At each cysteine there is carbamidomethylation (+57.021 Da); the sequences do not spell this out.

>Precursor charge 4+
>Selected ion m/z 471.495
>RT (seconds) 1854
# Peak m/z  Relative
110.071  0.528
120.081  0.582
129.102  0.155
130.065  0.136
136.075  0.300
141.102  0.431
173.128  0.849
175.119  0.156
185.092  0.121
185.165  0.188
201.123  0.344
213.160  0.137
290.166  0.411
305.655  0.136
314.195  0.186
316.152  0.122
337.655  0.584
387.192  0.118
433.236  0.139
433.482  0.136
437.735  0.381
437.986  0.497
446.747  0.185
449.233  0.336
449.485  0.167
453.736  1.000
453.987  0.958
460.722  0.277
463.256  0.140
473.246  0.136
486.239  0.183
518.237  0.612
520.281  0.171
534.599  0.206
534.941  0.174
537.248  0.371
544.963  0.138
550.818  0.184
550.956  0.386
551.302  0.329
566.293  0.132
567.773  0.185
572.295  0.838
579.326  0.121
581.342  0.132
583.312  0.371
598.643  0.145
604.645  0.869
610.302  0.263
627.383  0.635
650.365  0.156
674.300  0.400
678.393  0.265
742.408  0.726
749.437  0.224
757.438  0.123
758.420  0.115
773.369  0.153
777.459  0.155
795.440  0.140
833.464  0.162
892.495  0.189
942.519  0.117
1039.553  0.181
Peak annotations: {"y1 +R": 175.119, "y4 +TNM[+15.9949]": 537.248, "y5 +H": 674.300, "y5++": 337.655, "y6 +V": 773.369, "y6++": 387.192, "y7++ +F": 460.722, "y8++ +N[+0.9840]": 518.237, "y9++ +V": 567.773, "y13+++": 534.599, "y14+++ +I": 572.295, "y15+++ +P": 604.645, "y15++++": 453.736, "b6": 650.365, "b7 +V": 749.437, "y4-CH4SO": 473.246, "y5-CH4SO": 610.302, "y5-CH4SO++": 305.655, "y8-CH4SO++": 486.239, "a2": 141.102, "int PIRPD": 579.326, "int PIRPDV": 678.393, "H immonium": 110.071, "F immonium": 120.081, "y15++++ M+1": 453.987}
Candidate: APIRPDVVN[+0.9840]FVHTNM[+15.9949]R
Probability: 0.99
Monoisotopic mass: 1881.9520 Da; Cleavages seen: 11 of 15; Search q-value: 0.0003; Neutral mass: 1881.951 Da

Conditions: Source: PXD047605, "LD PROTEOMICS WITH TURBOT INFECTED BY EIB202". Sample from Scophthalmus maximus. Recorded for this sample: material: liver lipid droplets; time: 48 hours post-injection; treatment: PBS injection (control). Enzyme: trypsin. Instrument and fragmentation method: Q Exactive HF, HCD.